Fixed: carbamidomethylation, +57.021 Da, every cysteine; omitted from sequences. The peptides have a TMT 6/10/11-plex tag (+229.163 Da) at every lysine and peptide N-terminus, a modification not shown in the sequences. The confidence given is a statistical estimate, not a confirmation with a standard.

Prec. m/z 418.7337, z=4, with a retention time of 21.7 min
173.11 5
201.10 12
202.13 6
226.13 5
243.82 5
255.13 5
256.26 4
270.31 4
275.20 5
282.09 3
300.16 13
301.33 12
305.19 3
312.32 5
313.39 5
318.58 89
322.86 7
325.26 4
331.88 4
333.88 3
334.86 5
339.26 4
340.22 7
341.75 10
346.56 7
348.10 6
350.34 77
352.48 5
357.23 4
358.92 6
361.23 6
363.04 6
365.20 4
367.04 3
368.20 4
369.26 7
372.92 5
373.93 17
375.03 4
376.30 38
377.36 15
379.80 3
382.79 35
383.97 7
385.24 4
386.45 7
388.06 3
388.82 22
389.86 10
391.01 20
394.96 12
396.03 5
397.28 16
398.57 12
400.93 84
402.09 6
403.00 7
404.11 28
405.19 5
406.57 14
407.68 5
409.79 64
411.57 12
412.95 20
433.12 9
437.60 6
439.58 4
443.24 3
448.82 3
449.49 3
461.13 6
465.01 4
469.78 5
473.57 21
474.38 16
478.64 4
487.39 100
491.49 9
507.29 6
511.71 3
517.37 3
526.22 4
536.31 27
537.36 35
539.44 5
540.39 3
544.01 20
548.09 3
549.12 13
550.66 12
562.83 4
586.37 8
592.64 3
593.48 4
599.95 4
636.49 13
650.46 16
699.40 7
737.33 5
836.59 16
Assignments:
350.34 → y6^2+
361.23 → y3
544.01 → y9^2+
586.37 → b3
836.59 → b5 or y7
Suggested sequence: EQVLHHPQLGER
Conf.: 90%
Also possible: n/a
Formula: C70[13C]4H119N22[15N]O21
Monoisotopic mass: 1670.9055 Da
Mass error: +0.1 ppm
Cleavages seen: 3 of 11
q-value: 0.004
Taxon: Homo sapiens

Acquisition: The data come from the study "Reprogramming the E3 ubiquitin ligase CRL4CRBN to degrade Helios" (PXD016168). The analysed material came from Homo sapiens. Conditions of this sample: run type: fraction series; strain: Jurkat; material: cells; health: T-cell acute lymphoblastic leukemia cell line; time: 4 hours; tmt channels: vehicle (DMSO) x3, ALV1 1 µM, ALV2 1 µM; fraction: 19. Enzyme used for proteolysis: trypsin. MS2 spectra: CID, acquired on Orbitrap Fusion Lumos. Fragments were measured at unit resolution, so match them within 0.5 m/z.